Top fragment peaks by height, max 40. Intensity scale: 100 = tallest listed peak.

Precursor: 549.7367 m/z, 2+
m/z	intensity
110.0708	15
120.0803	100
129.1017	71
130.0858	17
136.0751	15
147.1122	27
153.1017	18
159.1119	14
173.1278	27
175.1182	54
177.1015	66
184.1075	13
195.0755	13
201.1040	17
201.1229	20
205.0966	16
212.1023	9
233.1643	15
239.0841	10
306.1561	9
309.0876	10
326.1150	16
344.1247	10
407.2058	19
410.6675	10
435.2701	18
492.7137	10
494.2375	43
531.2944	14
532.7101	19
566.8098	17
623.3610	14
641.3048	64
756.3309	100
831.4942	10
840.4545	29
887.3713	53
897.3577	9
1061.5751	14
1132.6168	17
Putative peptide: NPMDFSTMR - 99%
Modified residues: none; Calculated monoisotopic mass: 1097.4634 Da; Error: -4.1 ppm; Intensity explained: 49%; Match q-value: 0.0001; Protein match: Bromodomain adjacent to zinc finger domain protein 2A (BAZ2A, Q9UIF9); Position in protein: 1836-1844; Neutral mass: 1097.459 Da; Residues whose order the peaks leave open: none
What each peak is:
  120.0803 imm F
  175.1182 y1
  184.1075 a2
  195.0755 b2-NH3
  212.1023 b2
  306.1561 y2
  326.1150 b3-NH3
  344.1247 internal PMD
  407.2058 y3
  492.7137 y8(2+)
  494.2375 y4
  641.3048 y5
  756.3309 y6
  887.3713 y7

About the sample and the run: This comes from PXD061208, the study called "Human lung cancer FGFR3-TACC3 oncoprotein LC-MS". Taxon: Homo sapiens. The sample: strain: A549; material: cell lysate immunoprecipitate; genotype: FGFR3 overexpression; extract: anti-FLAG immunoprecipitation. Proteolysis was carried out with trypsin. Which instrument and fragmentation? Orbitrap Exploris 480 and HCD.